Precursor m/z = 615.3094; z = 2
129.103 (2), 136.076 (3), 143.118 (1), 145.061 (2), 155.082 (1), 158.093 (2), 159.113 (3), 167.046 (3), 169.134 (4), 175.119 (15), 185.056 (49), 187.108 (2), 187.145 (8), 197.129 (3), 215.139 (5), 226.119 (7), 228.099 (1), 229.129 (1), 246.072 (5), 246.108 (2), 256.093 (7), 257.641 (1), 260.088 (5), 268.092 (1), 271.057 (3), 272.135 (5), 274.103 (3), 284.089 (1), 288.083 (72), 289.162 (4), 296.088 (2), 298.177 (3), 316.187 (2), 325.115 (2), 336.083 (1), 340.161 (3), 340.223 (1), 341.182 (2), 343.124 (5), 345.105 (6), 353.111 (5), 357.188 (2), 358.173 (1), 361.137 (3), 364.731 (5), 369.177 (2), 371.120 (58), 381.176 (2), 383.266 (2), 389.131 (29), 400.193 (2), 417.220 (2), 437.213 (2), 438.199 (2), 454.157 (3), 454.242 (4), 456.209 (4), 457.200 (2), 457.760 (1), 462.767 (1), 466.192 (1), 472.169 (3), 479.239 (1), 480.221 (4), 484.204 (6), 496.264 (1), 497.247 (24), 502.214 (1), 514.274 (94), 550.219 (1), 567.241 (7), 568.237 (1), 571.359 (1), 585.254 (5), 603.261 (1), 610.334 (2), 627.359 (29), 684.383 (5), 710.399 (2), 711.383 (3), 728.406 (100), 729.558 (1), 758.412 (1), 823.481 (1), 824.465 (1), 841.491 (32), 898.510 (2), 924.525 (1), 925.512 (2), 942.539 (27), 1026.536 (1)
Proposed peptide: [+57.0215]-DDTITLPQNR
Match confidence: 0.40
Runners-up: DD[+57.0215]TITLPQNR (prob. 0.25); D[+57.0215]DTITLPQNR (prob. 0.10)
Observed mass: 1228.604 Da
Fragment assignments under the best match:
| m/z | ion |
|---|---|
| 145.061 | a_1 |
| 158.093 | y_1-17 |
| 175.119 | y_1 |
| 187.145 | TI-28 internal |
| 197.129 | TI-18 internal |
| 215.139 | TI internal |
| 226.119 | PQ internal |
| 260.088 | a_2 |
| 272.135 | y_2-17 |
| 288.083 | b_2 |
| 289.162 | y_2 |
| 298.177 | TIT-18 internal |
| 316.187 | TIT internal |
| 340.161 | PQN internal |
| 361.137 | a_3 |
| 371.120 | b_3-18 |
| 389.131 | b_3 |
| 400.193 | y_3-17 |
| 417.220 | y_3 |
| 462.767 | y_8-18^2 |
| 484.204 | b_4-18 |
| 496.264 | y_4-18 |
| 497.247 | y_4-17 |
| 502.214 | b_4 |
| 514.274 | y_4 |
| 585.254 | b_5-18 |
| 603.261 | b_5 |
| 610.334 | y_5-17 |
| 627.359 | y_5 |
| 710.399 | y_6-18 |
| 711.383 | y_6-17 |
| 728.406 | y_6 |
| 823.481 | y_7-18 |
| 824.465 | y_7-17 |
| 841.491 | y_7 |
| 924.525 | y_8-18 |
| 925.512 | y_8-17 |
| 942.539 | y_8 |

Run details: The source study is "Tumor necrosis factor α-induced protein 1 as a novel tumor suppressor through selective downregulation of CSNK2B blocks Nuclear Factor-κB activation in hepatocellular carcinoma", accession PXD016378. The sample material stems from Homo sapiens. Sample details: strain: MHCC97H; material: cells; genotype: overexpression of Myc-tagged TNFAIP1; treatment: anti-Myc co-immunoprecipitation; extract: anti-Myc pull-down, in-gel tryptic digest. Enzymatic digestion was performed using trypsin. Fragmentation: HCD; instrument: Q Exactive HF-X.